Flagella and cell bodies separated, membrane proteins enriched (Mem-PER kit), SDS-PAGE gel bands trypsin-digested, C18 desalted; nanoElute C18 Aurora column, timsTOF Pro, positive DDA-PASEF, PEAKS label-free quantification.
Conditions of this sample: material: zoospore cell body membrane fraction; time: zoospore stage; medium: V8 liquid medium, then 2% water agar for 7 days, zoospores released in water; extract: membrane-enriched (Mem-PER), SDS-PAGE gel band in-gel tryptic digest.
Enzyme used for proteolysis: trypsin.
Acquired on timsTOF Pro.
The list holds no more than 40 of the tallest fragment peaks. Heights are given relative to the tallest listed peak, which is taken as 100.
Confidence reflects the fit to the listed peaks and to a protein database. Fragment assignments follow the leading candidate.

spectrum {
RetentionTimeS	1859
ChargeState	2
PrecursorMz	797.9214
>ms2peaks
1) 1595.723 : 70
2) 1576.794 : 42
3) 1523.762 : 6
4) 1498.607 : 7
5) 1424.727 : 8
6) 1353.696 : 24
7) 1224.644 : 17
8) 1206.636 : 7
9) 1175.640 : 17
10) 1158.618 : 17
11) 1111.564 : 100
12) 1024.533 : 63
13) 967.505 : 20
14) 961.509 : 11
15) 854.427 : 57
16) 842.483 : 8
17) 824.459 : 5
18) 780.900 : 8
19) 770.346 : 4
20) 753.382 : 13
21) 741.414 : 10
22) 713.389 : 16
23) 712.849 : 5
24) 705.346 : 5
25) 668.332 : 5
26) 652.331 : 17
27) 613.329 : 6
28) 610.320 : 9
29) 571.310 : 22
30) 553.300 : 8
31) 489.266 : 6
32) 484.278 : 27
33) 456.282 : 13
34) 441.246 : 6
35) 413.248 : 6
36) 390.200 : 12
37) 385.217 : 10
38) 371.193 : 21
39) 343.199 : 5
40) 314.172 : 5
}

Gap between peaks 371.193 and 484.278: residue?
Peak-to-peak difference 113.085; matches leucine or isoleucine (L/I), residue mass 113.084.

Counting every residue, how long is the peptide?
Its length is 16 residues.

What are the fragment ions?
390.200 [y4], 489.266 [y5 +V], 652.331 [y6 +Y], 753.382 [y7 +T], 854.427 [y8 +T], 967.505 [y9 +I], 1024.533 [y10 +G], 1111.564 [y11 +S], 1224.644 [y12 +L], 1353.696 [y13 +E], 1424.727 [y14 +A], 371.193 [b4], 484.278 [b5 +L], 571.310 [b6 +S], 741.414 [b8 +GI], 1206.636 [y12-H2O], 553.300 [b6-H2O], 610.320 [b7-H2O], 824.459 [b9-H2O], 343.199 [a4], 456.282 [a5], 314.172 [int. AEL]

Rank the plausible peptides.
AVAELSGITTYVADGK
Confidence: high

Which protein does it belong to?
Uncharacterized protein (AM587_10004340, A0A0W8CW84), residues 2712 to 2727 (other genes whose proteins hold it: 1).